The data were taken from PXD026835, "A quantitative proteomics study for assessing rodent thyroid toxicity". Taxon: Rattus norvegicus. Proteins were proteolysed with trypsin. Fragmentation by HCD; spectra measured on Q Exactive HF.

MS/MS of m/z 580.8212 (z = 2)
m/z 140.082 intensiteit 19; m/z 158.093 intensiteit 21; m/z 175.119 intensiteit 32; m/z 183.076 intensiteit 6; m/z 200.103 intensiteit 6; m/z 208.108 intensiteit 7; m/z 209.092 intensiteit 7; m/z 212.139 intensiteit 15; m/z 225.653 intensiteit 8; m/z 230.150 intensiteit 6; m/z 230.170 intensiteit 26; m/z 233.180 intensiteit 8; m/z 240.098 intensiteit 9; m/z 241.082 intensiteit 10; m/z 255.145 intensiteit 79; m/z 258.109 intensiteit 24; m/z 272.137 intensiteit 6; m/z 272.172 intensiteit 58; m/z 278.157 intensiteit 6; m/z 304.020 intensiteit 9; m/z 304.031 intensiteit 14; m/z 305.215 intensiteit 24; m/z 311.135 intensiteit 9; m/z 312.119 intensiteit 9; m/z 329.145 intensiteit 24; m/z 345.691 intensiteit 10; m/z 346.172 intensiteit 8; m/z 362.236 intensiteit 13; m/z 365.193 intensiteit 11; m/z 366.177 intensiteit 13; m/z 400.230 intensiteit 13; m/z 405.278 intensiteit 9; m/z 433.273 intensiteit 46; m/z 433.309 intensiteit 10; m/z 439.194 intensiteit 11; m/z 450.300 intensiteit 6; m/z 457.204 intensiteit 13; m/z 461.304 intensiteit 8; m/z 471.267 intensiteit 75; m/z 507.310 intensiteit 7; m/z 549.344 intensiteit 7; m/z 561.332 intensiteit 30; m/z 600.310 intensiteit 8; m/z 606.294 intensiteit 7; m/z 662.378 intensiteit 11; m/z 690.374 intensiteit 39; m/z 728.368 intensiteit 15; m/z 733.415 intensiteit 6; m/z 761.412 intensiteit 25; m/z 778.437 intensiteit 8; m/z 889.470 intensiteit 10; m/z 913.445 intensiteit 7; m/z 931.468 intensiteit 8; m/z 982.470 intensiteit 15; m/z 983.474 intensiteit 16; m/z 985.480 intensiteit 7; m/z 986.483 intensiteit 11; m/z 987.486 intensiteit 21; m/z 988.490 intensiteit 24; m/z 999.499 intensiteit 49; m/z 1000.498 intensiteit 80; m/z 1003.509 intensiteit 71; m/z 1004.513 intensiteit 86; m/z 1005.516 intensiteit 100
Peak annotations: 175.119 y(1), 272.172 y(2), 400.230 y(3), 471.267 y(4), 600.310 y(5), 728.368 y(6), 433.273 b(1), 561.332 b(2), 690.374 b(3), 761.412 b(4), 889.470 b(5), 158.093 y(1)-NH3, 255.145 y(2)-NH3, 405.278 a(1), 662.378 a(3), 733.415 a(4), 311.135 internal QEA-H2O, 329.145 internal QEA, 457.204 internal QEAQ, 305.215 cleaved tag
Peptide call: [+304.2071]-QQEAQPR (0.99)
Monoisotopic mass: 1159.6270 Da
Matched intensity: 40%
Bonds covered: 6 of 6
From protein: Ethanolamine-phosphate cytidylyltransferase (Pcyt2, O88637)
Order taken from the database: none